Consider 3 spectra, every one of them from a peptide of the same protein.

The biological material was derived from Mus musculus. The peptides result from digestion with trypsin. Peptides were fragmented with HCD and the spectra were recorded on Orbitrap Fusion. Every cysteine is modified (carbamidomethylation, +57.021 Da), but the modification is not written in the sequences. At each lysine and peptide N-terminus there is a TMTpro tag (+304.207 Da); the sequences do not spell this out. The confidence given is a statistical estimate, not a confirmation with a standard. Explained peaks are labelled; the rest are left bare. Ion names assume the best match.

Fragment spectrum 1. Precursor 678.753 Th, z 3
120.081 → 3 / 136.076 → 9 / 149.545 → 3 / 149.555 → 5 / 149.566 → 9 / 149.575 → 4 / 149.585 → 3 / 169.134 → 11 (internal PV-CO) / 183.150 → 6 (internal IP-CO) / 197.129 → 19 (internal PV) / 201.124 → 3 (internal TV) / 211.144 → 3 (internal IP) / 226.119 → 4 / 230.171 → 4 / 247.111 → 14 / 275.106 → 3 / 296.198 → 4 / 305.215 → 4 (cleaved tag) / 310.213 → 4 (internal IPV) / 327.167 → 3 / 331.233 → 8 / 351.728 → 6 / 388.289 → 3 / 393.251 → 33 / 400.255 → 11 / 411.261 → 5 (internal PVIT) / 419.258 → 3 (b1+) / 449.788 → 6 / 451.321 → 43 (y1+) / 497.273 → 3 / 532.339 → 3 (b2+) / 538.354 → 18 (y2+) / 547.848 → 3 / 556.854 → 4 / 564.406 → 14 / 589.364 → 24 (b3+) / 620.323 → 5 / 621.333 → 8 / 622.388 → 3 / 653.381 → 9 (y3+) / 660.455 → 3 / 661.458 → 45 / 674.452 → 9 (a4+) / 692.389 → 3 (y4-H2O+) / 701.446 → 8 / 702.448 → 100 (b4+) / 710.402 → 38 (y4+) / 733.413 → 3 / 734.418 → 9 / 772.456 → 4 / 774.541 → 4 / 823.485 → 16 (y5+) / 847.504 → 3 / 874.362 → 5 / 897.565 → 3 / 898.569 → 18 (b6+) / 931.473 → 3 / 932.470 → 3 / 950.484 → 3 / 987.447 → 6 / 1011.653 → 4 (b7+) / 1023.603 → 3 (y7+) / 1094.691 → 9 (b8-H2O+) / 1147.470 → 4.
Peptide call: NLGIPVITVLGDSK, 99%

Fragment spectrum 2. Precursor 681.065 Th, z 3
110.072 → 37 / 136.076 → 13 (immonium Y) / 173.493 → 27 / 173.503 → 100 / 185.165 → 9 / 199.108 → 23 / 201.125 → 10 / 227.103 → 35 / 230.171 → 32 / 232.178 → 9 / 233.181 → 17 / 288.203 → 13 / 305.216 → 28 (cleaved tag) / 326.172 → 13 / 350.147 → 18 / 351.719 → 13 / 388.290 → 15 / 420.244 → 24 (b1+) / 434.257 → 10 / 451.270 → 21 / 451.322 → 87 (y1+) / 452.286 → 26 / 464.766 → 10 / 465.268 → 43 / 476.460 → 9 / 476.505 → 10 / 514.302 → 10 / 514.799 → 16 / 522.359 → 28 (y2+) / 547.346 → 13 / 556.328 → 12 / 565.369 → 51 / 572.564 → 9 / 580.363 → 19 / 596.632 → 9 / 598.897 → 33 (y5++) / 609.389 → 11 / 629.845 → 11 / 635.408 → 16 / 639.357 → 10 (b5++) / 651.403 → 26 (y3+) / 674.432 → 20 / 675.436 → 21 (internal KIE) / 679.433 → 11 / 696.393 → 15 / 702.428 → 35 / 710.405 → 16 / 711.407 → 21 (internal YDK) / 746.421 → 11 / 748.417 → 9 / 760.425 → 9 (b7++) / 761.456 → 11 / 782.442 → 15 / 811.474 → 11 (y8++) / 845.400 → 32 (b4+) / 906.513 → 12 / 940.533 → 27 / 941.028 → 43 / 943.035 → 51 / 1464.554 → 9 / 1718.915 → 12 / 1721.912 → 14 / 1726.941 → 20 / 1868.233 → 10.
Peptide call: DFYDKIEAK, 99%

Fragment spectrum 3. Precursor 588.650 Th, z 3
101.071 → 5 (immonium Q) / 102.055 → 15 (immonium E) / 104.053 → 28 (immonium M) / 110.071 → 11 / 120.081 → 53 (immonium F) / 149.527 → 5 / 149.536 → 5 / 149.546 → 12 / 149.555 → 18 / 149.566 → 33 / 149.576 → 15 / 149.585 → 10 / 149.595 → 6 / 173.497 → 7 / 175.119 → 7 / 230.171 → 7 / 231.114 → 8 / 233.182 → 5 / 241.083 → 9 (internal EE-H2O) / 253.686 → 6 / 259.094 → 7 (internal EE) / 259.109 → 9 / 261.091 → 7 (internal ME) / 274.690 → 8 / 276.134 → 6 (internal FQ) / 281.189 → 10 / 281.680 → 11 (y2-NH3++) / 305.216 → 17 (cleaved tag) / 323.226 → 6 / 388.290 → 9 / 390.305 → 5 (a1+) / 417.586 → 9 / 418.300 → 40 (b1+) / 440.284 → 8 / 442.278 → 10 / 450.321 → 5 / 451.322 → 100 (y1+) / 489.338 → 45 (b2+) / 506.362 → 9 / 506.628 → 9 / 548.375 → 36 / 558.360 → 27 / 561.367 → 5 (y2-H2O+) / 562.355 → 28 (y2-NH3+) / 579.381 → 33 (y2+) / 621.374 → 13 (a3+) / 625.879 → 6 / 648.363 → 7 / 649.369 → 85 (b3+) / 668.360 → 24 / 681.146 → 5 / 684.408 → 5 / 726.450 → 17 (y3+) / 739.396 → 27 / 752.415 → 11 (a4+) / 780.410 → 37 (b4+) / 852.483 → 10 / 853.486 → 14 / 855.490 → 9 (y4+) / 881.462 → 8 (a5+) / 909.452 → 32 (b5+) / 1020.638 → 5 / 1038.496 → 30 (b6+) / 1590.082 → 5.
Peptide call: LACMEEFQK, 99%

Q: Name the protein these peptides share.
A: Cytoskeleton-associated protein 5 (Ckap5, A2AGT5).